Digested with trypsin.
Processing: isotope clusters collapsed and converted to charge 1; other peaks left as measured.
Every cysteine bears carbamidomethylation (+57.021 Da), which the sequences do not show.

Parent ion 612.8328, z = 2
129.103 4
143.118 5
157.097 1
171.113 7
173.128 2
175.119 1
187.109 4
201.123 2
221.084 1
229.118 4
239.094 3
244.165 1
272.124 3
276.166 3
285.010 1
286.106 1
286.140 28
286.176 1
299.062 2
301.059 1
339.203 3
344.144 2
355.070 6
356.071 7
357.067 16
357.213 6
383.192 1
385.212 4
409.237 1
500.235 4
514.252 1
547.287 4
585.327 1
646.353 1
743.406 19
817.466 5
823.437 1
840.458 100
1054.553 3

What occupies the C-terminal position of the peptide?
R = arginine.

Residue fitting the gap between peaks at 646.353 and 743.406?
A difference of 97.053 is observed; it matches proline (P), residue mass 97.053.

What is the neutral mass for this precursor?
1223.651 Da, which is the difference m/z − 1.00728 multiplied by 2.

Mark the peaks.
{"y1": 175.119, "y2": 276.166, "y5": 547.287, "y6": 646.353, "y7": 743.406, "y8": 840.458, "y10": 1054.553, "b2": 171.113, "b3": 286.140, "b4": 385.212, "y8-NH3": 823.437, "a2": 143.118, "a4": 357.213, "LD-CO internal": 201.123, "LD internal": 229.118, "AAE internal": 272.124, "PVAA internal": 339.203}

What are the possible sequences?
GLDVPPVAAETR
Match confidence: 99%

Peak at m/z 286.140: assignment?
m/z 286.140 corresponds to b3, i.e. the first 3 residues (GLD), charge 1+.

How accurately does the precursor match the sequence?
Theoretical m/z = 612.8328, thus error = 0.0 ppm.

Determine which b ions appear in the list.
b2, b3 and b4.